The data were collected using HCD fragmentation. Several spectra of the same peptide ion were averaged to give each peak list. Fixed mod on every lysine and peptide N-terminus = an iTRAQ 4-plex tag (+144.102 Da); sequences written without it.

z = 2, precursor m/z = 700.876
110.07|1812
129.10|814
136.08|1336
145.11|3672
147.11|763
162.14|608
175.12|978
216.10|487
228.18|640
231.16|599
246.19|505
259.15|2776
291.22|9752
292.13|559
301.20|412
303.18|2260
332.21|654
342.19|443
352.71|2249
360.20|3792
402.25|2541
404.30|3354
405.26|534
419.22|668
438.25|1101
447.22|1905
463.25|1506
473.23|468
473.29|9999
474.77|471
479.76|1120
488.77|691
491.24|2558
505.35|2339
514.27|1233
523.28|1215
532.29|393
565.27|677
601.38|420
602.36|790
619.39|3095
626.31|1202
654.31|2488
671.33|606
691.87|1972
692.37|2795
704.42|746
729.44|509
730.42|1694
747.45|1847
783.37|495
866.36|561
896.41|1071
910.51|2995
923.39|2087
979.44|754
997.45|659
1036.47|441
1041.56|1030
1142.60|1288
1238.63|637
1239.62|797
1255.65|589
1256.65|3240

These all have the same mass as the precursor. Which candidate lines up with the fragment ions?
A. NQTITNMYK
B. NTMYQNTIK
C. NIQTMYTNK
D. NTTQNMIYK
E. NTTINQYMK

Choice B (NTMYQNTIK). Matched b and y fragment ions: 3 for A, 14 for B, 4 for C, 5 for D and 5 for E.

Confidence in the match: very strong
Peak labels: y1 291.22 | b2 360.20 | whole tag 145.11 | y2 404.30 | y4 619.39 | y6 910.51 | p-NH3^2 692.37 | b1 259.15 | b3 491.24 | b4 654.31 | y3 505.35 | p-H2O^2 691.87 | y5 747.45 | y5-NH3 730.42 | a3 463.25 | immonium Y 136.08 | y8 1142.60 | a4 626.31 | b6 896.41 | y7 1041.56 | y4-NH3 602.36 | b7-H2O 979.44 | b7 997.45 | a2 332.21 | a1 231.16 | int YQ 292.13 | y5-H2O 729.44 | int NT 216.10 | b3-H2O 473.23 | b2-H2O 342.19 | y4-H2O 601.38